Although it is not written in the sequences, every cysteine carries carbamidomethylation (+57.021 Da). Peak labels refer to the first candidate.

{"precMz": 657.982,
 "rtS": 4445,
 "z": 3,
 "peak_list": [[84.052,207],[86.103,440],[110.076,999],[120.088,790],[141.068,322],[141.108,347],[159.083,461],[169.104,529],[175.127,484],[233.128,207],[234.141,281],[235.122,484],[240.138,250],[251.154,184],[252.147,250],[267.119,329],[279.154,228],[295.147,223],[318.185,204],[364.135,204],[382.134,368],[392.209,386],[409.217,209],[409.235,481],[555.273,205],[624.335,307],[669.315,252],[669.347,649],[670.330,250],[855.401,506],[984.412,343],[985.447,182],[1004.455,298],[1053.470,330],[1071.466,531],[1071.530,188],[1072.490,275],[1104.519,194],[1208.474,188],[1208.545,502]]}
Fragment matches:
409.235  y3 +PHR
669.347  y5 +PY
855.401  y7 +GE
1071.466  y9 +SE
1208.545  y10 +H
295.147  y2-NH3
392.209  y3-NH3
555.273  y4-NH3
1053.470  y9-H2O
318.185  internal-LGF
Likeliest peptide: GELGFFIHSEGEPYPHR
Match confidence: probable
Molecular formula: C91H126N24O26
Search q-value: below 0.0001
Taxon: Helicobacter pylori

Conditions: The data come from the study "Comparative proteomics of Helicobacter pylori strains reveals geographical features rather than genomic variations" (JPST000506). Sample details: organism: Helicobacter pylori. Digestion protease: trypsin.